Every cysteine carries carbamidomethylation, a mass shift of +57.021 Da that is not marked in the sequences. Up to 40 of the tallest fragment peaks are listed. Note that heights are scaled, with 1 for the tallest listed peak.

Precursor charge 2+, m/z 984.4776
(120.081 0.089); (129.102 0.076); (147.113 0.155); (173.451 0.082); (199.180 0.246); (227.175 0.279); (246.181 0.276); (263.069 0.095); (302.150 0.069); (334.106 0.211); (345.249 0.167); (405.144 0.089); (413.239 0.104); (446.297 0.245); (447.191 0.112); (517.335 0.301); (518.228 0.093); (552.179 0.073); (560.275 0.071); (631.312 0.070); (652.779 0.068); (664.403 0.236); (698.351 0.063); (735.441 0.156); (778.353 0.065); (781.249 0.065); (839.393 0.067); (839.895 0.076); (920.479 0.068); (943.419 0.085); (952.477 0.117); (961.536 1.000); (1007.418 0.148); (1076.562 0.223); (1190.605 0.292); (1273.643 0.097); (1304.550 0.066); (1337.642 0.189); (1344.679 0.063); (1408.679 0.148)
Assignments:
961.54 y9
517.34 y5
1190.61 y11
227.18 b2
246.18 y2
199.18 a2
446.30 y4
664.40 y6
1076.56 y10
334.11 int. ADM[Oxidation]
1337.64 y12
345.25 y3
735.44 y7
147.11 y1
1007.42 b9
1408.68 y13
952.48 p-64^2+
447.19 int. LADM[Oxidation]
413.24 b4
1273.64 y12-64
263.07 int. DM[Oxidation]
120.08 F immonium
405.14 int. ADM[Oxidation]A
943.42 b9-64
129.10 y1-18
560.28 b5
631.31 b6
1304.55 b12
778.35 b7
1344.68 y13-64
Sequence: ILADM[Oxidation]AM[Oxidation]NDPEAFATVVK 0.99
PTMs: oxidation on M5 and oxidation on M7; Molecular formula: C85H138N20O29S2; Bond coverage: 14 of 17; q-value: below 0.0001; Source protein: Large ribosomal subunit protein bL20 (rplT, A0AA86AIR4); Location: 94-111; Species: Sulfurospirillum multivorans; Order not shown by the fragments: A3-D4, P10-E11

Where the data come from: The study covers Sulfurospirillum multivorans and Sulfurospirillum cavolei NBRC 109482. Recorded for this sample: material: cells; extract: crude extract, short SDS gel cleanup. Protein digestion was performed with trypsin. Instrument: Orbitrap Fusion; fragmentation: HCD.